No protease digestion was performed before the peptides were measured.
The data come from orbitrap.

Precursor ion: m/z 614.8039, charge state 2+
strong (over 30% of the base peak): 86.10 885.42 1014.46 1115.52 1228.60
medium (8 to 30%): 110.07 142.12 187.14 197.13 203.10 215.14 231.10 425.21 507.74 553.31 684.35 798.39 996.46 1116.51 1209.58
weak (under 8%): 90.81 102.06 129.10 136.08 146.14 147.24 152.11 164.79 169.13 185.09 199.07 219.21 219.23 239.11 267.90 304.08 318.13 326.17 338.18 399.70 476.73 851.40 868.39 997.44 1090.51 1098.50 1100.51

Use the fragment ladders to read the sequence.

Neutral mass 1227.593 Da (precursor m/z 614.8039, 2+).

y series from the C-terminal end, starting value H2O + H+ (19.018):
y2 338.18: +319.16 = possibly R + Y
y3 425.21: +87.03 = S
y4 553.31: +128.10 = K
y5 684.35: +131.04 = M
y6 798.39: +114.04 = N
y7 885.42: +87.03 = S
y8 1014.46: +129.04 = E
y9 1115.52: +101.06 = T
The last y ion falls 113.08 short of MH+, which corresponds to L/I

These singly charged ions give only part of the sequence: LTESNMKS{319.16}. L stands for leucine or isoleucine, which have the same mass.

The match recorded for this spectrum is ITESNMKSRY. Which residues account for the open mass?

319.16: RY, 319.164 by calculation
Whole peptide: calculated 1227.592 Da, measured 1227.593.

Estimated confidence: 0.99
Peaks accounted for:
mz,ion
885.42,y(7)
1115.52,y(9)
1228.60,parent
1014.46,y(8)
86.10,L/I immonium
187.14,a(2)
553.31,y(4)
996.46,y(8)-H2O
425.21,y(3)
684.35,y(5)
798.39,y(6)
215.14,b(2)
197.13,b(2)-H2O
507.74,y(8)(2+)
231.10,TE internal
203.10,TE-CO internal
1098.50,y(9)-NH3
868.39,y(7)-NH3
997.44,y(8)-NH3
136.08,Y immonium
399.70,y(6)(2+)
102.06,E immonium
326.17,b(3)-H2O
338.18,y(2)
318.13,TES internal